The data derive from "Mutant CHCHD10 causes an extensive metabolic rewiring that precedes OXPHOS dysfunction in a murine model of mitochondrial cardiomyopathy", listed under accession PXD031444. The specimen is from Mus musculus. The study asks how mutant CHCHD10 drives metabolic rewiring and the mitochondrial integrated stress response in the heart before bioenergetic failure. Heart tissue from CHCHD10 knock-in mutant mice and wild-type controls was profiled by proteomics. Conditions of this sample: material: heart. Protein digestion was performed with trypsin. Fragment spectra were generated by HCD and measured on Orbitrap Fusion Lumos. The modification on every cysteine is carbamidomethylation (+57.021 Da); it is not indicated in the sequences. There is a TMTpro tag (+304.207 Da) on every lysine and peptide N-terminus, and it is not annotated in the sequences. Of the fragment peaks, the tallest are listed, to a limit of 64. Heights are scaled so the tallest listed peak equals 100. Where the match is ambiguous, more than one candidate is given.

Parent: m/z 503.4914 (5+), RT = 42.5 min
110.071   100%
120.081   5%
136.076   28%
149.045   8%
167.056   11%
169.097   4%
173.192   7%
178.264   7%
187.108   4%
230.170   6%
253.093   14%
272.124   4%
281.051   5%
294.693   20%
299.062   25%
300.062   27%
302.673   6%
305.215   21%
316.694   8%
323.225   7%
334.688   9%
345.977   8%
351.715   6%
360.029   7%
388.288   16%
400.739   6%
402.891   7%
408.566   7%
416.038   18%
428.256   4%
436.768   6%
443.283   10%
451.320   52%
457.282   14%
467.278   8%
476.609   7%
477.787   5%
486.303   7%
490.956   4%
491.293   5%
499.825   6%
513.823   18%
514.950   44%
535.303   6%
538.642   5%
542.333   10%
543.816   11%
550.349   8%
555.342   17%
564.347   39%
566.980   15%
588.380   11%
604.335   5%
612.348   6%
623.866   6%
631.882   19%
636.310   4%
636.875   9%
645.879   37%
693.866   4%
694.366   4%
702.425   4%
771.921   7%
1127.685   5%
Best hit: GNRPAILTYHDVGLNHK, probability 99%
Modified residues: only the fixed ones
Elemental formula: C100[13C]14H183N29[15N]4O30
Calculated monoisotopic mass: 2512.4160 Da
Precursor mass error: +1.8 ppm
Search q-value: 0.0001
Precursor neutral mass: 2512.421 Da
Residues the ladder does not order: G1-R3, P4-A5
Assigned peaks: 110.071 is Imm-H, 136.076 is Imm-Y, 169.097 is int PA, 253.093 is int HD, 272.124 is int DVG, 294.693 is y2(2+), 305.215 is tag ion, 316.694 is b3(2+), 351.715 is y3(2+), 400.739 is b5(2+), 408.566 is y8(3+), 428.256 is y5-17(2+), 436.768 is y5(2+), 451.320 is y1, 457.282 is b6(2+), 476.609 is b10(3+), 477.787 is y6-17(2+), 486.303 is y6(2+), 513.823 is b7(2+), 514.950 is b11(3+), 535.303 is y7-17(2+), 543.816 is y7(2+), 555.342 is b8-18(2+), 564.347 is b8(2+), 566.980 is b13(3+), 588.380 is y2, 612.348 is y8(2+), 636.875 is b9-18(2+), 645.879 is b9(2+), 702.425 is y3, 771.921 is b11(2+), 1127.685 is b8